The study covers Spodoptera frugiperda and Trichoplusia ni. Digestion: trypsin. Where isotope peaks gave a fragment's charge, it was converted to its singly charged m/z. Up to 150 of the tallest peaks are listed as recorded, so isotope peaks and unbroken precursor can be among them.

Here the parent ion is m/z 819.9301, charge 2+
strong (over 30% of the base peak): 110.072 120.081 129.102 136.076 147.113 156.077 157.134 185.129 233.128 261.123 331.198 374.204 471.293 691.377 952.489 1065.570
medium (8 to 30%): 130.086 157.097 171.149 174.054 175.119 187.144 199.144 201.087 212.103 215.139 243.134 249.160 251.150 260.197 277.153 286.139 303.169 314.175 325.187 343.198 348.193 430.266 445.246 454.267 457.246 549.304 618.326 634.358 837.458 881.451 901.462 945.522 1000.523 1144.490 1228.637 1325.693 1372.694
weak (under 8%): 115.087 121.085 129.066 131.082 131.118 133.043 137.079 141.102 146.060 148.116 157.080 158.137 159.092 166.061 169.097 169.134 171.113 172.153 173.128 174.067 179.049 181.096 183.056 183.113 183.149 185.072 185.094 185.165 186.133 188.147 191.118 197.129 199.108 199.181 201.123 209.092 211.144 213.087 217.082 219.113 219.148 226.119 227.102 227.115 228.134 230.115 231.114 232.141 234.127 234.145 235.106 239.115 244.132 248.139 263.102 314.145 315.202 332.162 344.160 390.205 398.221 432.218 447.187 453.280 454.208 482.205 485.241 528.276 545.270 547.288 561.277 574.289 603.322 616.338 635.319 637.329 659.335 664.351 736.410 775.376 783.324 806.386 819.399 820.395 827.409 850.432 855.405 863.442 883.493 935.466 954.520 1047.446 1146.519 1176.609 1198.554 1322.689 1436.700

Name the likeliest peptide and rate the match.
IAEPYIAW(kyn)GYPNLK
Estimated confidence: high, 90%
Close rivals: nothing close

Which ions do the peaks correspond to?
129.10 (y1-H2O); 130.09 (y1-NH3); 136.08 (imm. Y); 137.08 (imm. Y iso1); 147.11 (y1); 148.12 (y1 iso1); 157.13 (a2); 158.14 (a2 iso1); 159.09 (imm. W); 185.13 (b2); 186.13 (b2 iso1); 260.20 (y2); 314.18 (b3); 325.19 (int. PNL); 348.19 (int. YIA); 445.25 (int. PYIA); 453.28 (y4-H2O); 454.27 (y4-NH3); 471.29 (y4); 482.21 (int. AW(kyn)GY); 574.29 (b5); 634.36 (y5); 635.32 (int. PYIAW(kyn)); 691.38 (y6); 881.45 (y7); 935.47 (y8-NH3); 952.49 (y8); 1065.57 (y9); 1228.64 (y10); 1325.69 (y11)

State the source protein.
40S ribosomal protein S12 (SFRICE_002296, A0A2H1WRS6, Spodoptera frugiperda), residues 305 to 318; the same sequence is also encoded elsewhere (other genes: 3).